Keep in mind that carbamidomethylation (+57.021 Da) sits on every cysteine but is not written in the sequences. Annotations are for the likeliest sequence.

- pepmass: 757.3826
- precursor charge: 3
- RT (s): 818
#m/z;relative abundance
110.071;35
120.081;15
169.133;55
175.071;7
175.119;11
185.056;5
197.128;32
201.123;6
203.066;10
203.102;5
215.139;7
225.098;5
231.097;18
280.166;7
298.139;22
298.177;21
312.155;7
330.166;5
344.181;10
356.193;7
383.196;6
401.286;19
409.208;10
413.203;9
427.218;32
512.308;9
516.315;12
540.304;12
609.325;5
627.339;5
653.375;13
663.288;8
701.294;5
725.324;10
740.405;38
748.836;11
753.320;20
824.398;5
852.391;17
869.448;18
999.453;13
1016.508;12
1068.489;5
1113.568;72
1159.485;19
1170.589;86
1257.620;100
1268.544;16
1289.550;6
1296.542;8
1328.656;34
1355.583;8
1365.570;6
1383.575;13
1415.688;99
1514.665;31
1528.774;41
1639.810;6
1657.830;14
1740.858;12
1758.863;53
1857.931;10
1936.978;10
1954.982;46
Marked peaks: 175.119 [y1], 401.286 [y3], 516.315 [y4], 653.375 [y5], 740.405 [y6], 869.448 [y7], 1016.508 [y8], 1113.568 [y9], 1170.589 [y10], 1257.620 [y11], 1328.656 [y12], 1415.688 [y13], 1528.774 [y14], 1657.830 [y15], 1758.863 [y16], 1857.931 [y17], 1954.982 [y18], 203.066 [b2], 413.203 [b4], 1639.810 [y15-H2O], 1740.858 [y16-H2O], 1936.978 [y18-H2O], 185.056 [b2-H2O], 298.139 [b3-H2O], 175.071 [a2], 169.133 [PV-CO internal], 197.128 [PV internal], 201.123 [SI internal], 203.102 [TE-CO internal], 225.098 [SH internal], 231.097 [TE internal], 280.166 [SIP-H2O internal], 298.177 [SIP internal], 312.155 [VTE-H2O internal], 330.166 [VTE internal], 344.181 [TEL internal], 427.218 [PVTE internal], 540.304 [PVTEL internal], 627.339 [PVTELS internal], 110.071 [imm. H], 120.081 [imm. F]
Top hit: DSIPVTELSASGPFESHDLLR 0.99
Mods: none; Intensity explained: 81%; Backbone bonds with an ion: 18 of 20; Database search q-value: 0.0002

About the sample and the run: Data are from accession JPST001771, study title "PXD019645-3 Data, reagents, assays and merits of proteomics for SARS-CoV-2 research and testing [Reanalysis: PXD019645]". Experimental condition: material: cells. Proteolysis: trypsin. Spectra were acquired on Orbitrap Fusion Lumos.